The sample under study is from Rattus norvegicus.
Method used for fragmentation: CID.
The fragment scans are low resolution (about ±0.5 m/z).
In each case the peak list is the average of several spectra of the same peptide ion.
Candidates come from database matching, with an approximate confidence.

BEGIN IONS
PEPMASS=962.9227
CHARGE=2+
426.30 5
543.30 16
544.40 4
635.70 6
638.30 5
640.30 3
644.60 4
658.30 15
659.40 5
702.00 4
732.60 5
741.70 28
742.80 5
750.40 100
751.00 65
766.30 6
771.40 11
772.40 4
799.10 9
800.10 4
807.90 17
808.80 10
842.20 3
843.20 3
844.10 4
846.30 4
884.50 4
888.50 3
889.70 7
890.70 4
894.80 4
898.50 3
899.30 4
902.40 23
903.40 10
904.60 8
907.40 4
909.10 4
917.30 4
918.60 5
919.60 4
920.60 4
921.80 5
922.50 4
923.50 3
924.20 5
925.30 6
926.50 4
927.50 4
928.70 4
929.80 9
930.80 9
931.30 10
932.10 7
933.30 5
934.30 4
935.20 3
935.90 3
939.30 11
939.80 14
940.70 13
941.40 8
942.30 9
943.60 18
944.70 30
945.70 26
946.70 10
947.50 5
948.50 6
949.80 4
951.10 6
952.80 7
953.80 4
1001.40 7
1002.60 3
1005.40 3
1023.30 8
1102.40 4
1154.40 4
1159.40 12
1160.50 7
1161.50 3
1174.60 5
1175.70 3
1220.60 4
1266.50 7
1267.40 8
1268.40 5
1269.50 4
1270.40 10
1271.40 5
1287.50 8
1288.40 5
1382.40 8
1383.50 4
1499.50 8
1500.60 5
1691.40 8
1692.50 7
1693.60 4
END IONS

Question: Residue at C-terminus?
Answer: Residue: lysine (K).

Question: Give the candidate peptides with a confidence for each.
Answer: FYDPDQGTVMIDGHDSK, near certain

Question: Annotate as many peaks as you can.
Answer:
mz,ion
750.40,y14++
902.40,y8
807.90,y15++
543.30,y5
658.30,y6
1159.40,y11
771.40,y7
903.40,y8 13C
799.10,y15-H2O++
1287.50,y12
1160.50,y11 13C
1001.40,y9
766.30,b6
426.30,b3
1288.40,y12 13C
638.30,b5
659.40,y6 13C
884.50,y8-H2O
544.40,y5 13C
907.40,b8-NH3
772.40,y7 13C
1154.40,b10
1005.40,b9-H2O
640.30,y6-H2O
1002.60,y9 13C

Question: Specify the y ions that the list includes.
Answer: y5, y6, y7, y8, y9, y11, y12, y14 and y15.

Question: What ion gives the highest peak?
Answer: Assignment for m/z 750.40: y14++, i.e. the last 14 residues (PDQGTVMIDGHDSK), charge 2+.

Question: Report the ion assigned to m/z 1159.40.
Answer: m/z 1159.40 corresponds to y11, i.e. the last 11 residues (GTVMIDGHDSK), charge 1+.

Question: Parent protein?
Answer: Bile salt export pump (Abcb11, O70127), residues 1129 to 1145.